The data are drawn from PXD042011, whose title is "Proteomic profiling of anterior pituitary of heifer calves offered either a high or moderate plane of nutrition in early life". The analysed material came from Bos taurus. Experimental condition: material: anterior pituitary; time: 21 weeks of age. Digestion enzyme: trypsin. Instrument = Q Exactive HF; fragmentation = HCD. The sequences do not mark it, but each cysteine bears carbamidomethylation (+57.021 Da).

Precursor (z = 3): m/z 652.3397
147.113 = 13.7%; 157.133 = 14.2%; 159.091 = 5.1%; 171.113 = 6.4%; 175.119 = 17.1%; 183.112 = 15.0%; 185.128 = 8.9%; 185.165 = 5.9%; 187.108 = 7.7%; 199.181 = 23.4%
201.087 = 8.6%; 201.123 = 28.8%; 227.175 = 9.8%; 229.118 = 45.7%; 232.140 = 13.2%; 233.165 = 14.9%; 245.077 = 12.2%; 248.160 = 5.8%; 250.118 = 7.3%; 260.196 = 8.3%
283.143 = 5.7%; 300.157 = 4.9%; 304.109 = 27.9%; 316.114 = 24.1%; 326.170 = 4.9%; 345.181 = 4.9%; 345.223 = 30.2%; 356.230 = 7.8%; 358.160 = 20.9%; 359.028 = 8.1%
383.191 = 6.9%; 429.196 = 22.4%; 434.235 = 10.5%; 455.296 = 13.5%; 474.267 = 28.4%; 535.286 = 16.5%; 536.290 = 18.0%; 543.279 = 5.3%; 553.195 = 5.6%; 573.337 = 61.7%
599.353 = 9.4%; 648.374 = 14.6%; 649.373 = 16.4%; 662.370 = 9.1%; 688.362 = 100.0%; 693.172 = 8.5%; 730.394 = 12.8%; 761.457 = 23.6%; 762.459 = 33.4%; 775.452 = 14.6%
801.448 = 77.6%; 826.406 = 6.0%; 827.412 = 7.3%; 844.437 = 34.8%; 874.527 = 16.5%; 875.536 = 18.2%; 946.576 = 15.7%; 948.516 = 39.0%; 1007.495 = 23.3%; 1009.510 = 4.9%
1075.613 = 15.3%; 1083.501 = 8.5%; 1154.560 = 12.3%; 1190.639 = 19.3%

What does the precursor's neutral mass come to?
Neutral mass: 1953.997 Da; formula: (m/z − 1.00728) × 3.

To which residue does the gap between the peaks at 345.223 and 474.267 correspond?
With a residue mass of 129.043, glutamate (E) matches the gap of 129.044.

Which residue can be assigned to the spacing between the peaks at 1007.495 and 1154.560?
Peak-to-peak difference 147.065; matches phenylalanine (F), residue mass 147.068.

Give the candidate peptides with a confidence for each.
1. KQVVSGMNYFLDVELGR (prob. 99%)

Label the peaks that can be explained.
171.113: internal LG, 175.119: y1, 187.108: internal VS, 232.140: y2, 300.157: internal ELG, 345.223: y3, 356.230: b3, 455.296: b4, 474.267: y4, 573.337: y5, 599.353: b6, 688.362: y6, 730.394: b7, 801.448: y7, 827.412: b8-NH3, 844.437: b8, 948.516: y8, 1007.495: b9, 1154.560: b10
Likely co-fragmented peptide: IDEAILITWTK (2+), giving 147.113: y1, 229.118: b2, 248.160: y2, 358.160: b3, 429.196: b4, 535.286: y4, 648.374: y5, 761.457: y6